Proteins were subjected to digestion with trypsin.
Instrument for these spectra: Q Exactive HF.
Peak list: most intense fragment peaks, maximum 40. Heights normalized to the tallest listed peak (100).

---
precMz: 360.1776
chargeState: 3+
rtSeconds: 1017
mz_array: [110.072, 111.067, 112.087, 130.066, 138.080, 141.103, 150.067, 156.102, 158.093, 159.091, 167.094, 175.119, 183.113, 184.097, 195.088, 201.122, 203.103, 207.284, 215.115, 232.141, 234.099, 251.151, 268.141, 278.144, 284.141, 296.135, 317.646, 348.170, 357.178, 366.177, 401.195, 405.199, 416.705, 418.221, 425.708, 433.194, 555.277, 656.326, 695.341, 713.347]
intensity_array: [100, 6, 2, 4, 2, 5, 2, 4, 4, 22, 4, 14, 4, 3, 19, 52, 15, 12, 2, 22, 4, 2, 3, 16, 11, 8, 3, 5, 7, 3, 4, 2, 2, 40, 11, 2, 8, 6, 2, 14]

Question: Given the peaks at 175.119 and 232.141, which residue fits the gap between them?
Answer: Gap of 57.022 observed, consistent with residue mass 57.021 for glycine (G).

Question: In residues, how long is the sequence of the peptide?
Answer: Its length is 9 residues.

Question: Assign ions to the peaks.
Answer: y1 = 175.119, y2 = 232.141, y3 = 418.221, y4 = 555.277, y4++ = 278.144, y5 = 656.326, y6 = 713.347, y6++ = 357.178, y7++ = 425.708, y7+++ = 284.141, b3 = 366.177, y1-NH3 = 158.093, y2-NH3 = 215.115, y3-NH3 = 401.195, y6-H2O = 695.341, y7-H2O++ = 416.705, b3-H2O = 348.170, a2 = 201.122, internal HG-CO = 167.094, internal HG = 195.088, internal LH = 251.151, internal HGT = 296.135, internal HGTH = 433.194, imm. H = 110.072, imm. R-NH3 = 112.087, imm. W = 159.091

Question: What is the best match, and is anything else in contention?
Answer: DLHGTHWGR - very high, 99%